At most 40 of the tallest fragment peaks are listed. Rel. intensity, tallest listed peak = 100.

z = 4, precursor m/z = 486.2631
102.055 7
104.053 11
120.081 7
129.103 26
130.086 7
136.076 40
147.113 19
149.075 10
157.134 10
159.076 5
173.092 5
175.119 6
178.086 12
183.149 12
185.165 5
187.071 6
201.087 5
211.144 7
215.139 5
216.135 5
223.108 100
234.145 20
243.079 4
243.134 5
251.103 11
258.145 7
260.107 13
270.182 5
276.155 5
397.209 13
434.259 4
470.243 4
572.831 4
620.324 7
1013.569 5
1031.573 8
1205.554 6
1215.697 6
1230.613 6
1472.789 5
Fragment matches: 102.055 = Imm-E, 104.053 = Imm-M, 129.103 = y1-H2O, 130.086 = y1-NH3, 147.113 = y1, 243.079 = b2-NH3, 258.145 = y2-H2O, 260.107 = b2, 276.155 = y2, 397.209 = int(PLAD), 470.243 = b4, 572.831 = y9^2, 1013.569 = y8-H2O, 1031.573 = y8, 1215.697 = y10, 1472.789 = y13
Possible peptides: {"MQPLADAAIELQKKEEK": "probable, 90%"}
Modifications: none
Precursor mass error: -0.4 ppm
Protein match: Valine--tRNA ligase (valS, Q05873)
Residues: 368-384
Organism: Bacillus subtilis
Precursor neutral mass: 1941.023 Da
Order taken from the database: M1-Q2, P3-L4, A5-A7, E10-E15

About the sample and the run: The specimen is from Bacillus subtilis subsp. subtilis str. 168. Sample conditions: strain: 168. The sample was digested using trypsin. The instrument was Q Exactive.